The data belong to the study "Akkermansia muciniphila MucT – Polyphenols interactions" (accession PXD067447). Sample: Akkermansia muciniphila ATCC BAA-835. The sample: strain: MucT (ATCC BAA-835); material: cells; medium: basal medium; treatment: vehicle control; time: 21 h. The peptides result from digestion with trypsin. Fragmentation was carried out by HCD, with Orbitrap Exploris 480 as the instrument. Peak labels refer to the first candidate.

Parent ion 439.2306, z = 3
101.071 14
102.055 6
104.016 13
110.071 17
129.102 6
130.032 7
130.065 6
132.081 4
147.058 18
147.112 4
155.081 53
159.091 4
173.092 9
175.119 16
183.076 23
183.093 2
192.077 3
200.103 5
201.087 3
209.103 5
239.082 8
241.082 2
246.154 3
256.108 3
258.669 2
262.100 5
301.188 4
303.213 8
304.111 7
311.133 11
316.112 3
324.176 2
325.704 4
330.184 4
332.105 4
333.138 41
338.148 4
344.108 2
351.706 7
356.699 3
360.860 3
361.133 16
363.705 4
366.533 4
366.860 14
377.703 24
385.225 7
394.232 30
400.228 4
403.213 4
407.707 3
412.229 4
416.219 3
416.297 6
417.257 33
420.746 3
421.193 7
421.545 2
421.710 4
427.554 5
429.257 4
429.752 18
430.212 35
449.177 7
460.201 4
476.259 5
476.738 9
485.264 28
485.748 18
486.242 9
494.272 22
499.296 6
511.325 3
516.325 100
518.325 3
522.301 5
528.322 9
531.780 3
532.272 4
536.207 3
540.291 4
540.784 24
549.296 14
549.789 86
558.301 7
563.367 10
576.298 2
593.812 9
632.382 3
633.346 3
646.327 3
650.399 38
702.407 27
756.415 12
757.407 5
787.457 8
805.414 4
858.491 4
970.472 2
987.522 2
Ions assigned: 147.112 (y1 +K) | 303.213 (y2 +R) | 416.297 (y3 +I) | 563.367 (y4 +F) | 650.399 (y5 +S) | 325.704 (y5^2) | 787.457 (y6 +H) | 394.232 (y6^2) | 858.491 (y7 +A) | 429.752 (y7^2) | 494.272 (y8^2 +E) | 558.301 (y9^2 +Q) | 593.812 (y10^2 +A) | 201.087 (b2 +EA) | 129.102 (y1-H2O) | 632.382 (y5-H2O) | 385.225 (y6-H2O^2) | 420.746 (y7-H2O^2) | 485.264 (y8-H2O^2) | 549.296 (y9-H2O^2) | 549.789 (y9-NH3^2) | 183.076 (b2-H2O) | 311.133 (b3-H2O) | 102.055 (a1) | 173.092 (a2) | 338.148 (EAH internal) | 417.257 (FIR internal) | 101.071 (Q immonium) | 110.071 (H immonium)
Sequence: EAQEAHSFIRK [almost certain, 99%]
Molecular formula: C57H90N18O18
Calculated mass: 1314.6680 Da
Error: +1.5 ppm
Share of listed intensity explained: 40%
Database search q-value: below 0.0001
Protein's organism: Akkermansia muciniphila
Stretches of unproven order: none